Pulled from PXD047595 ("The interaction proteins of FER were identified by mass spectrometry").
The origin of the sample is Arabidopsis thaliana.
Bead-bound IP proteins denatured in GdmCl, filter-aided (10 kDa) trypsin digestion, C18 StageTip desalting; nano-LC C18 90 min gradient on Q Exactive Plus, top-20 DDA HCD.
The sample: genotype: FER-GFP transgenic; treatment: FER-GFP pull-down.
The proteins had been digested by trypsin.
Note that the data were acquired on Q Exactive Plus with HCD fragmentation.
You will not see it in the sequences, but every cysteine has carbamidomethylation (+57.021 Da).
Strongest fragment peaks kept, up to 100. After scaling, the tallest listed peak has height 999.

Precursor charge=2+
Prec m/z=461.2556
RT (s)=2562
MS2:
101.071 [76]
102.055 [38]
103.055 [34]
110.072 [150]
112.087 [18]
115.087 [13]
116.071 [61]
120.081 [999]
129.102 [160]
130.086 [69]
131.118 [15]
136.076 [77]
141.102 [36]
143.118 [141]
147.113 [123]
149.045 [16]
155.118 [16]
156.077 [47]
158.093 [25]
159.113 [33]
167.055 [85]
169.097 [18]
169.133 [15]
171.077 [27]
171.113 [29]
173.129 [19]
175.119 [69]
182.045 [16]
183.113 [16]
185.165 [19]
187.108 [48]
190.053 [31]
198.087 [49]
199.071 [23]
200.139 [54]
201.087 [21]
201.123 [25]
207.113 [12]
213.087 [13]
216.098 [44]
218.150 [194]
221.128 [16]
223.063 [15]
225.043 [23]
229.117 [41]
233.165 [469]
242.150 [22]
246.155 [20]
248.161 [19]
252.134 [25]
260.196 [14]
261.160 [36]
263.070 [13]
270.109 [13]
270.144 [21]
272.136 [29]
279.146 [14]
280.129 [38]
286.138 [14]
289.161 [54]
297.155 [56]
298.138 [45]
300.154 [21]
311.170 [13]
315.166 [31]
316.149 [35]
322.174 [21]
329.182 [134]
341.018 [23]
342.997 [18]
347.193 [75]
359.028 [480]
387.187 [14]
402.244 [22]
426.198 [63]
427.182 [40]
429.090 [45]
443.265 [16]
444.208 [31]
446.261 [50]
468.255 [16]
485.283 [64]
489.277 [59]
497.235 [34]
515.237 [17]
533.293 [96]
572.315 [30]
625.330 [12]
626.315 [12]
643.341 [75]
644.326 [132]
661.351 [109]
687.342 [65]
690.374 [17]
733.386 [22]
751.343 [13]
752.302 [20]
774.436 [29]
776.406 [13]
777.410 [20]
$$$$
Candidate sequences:
1) FIQSVEAK - confident, 99%
Formula: C42H68N10O13
Calculated monoisotopic mass: 920.4967 Da
Precursor error: -0.1 ppm
Explained intensity: 59%
Backbone bonds with an ion: 7 of 7
Organism: Arabidopsis thaliana
Neutral mass: 920.497 Da
Peptide ends: one end was not made by the enzyme
Ion assignments: 101.071 [imm(Q)], 102.055 [imm(E)], 120.081 [imm(F)], 129.102 [y1-H2O], 130.086 [y1-NH3], 147.113 [y1], 159.113 [int. SV-CO], 169.097 [int. SV-H2O], 187.108 [int. SV], 198.087 [int. QS-H2O], 200.139 [y2-H2O], 201.087 [int. EA], 201.123 [y2-NH3], 216.098 [int. QS], 218.150 [y2], 229.117 [int. VE], 233.165 [a2], 242.150 [int. IQ], 261.160 [b2], 297.155 [int. QSV-H2O], 298.138 [int. SVE-H2O], 300.154 [int. VEA], 315.166 [int. QSV], 316.149 [int. SVE], 322.174 [y6-H2O^2], 329.182 [y3-H2O], 347.193 [y3], 387.187 [int. SVEA], 444.208 [int. QSVE], 446.261 [y4], 533.293 [y5], 643.341 [y6-H2O], 644.326 [y6-NH3], 661.351 [y6], 687.342 [b6-NH3], 774.436 [y7]